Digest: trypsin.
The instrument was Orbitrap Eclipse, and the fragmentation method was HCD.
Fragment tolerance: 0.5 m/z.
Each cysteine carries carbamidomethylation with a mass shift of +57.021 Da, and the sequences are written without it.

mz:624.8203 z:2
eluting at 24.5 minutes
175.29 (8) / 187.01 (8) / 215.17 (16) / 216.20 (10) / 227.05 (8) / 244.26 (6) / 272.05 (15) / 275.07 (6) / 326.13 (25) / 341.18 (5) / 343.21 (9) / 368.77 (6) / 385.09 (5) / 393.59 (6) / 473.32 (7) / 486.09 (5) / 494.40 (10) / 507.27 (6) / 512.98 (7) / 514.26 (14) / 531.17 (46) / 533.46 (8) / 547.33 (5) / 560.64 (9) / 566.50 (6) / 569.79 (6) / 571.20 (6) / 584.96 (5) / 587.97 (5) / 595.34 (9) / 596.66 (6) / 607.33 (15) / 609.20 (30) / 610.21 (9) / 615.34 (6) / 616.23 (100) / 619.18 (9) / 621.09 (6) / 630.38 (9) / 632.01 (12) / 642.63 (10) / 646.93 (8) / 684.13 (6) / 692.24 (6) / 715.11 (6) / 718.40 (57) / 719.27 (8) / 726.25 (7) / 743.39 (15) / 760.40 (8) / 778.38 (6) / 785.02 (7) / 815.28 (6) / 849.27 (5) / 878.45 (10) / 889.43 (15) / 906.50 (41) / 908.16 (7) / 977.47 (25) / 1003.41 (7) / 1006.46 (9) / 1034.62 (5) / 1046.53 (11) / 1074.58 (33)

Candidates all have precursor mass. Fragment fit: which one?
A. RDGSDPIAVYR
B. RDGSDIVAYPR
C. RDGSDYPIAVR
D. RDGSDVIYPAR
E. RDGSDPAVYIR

Option: D; peptide: RDGSDVIYPAR.

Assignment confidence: 99%
Matched peaks: 244.26 a2, 272.05 b2, 326.13 y3-NH3, 343.21 y3, 514.26 b5-NH3, 531.17 b5, 616.23 prec-H2O 2+, 619.18 y5, 630.38 b6, 718.40 y6, 719.27 y6 isotope, 726.25 b7-NH3, 743.39 b7, 878.45 a8, 889.43 b8-NH3, 906.50 b8, 977.47 y9, 1003.41 b9, 1046.53 a10, 1074.58 b10